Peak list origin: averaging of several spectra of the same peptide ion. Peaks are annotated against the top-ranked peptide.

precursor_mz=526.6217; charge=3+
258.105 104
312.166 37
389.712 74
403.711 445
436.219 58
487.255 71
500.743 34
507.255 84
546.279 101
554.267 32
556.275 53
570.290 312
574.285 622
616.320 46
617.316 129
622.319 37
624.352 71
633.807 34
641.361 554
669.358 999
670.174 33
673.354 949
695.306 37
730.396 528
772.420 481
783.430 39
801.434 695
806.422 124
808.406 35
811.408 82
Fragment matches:
487.255 → y5
574.285 → y6
673.354 → y7
772.420 → y8
570.290 → b5
669.358 → b6
806.422 → b7
403.711 → b7^2+
312.166 → y3-NH3
556.275 → y6-H2O
616.320 → b12-H2O^2+
641.361 → a6
Top candidate: RLENGVHVVSGTPGR
ID confidence: 90%
Not ruled out: none
Calculated monoisotopic mass: 1576.8434 Da
Explained intensity: 68%
Cleavages seen: 6 of 14
Order not shown by the fragments: R1-G5, G11-R15

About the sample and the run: This sample is of Zea mays origin. For these spectra the fragmentation method was CID.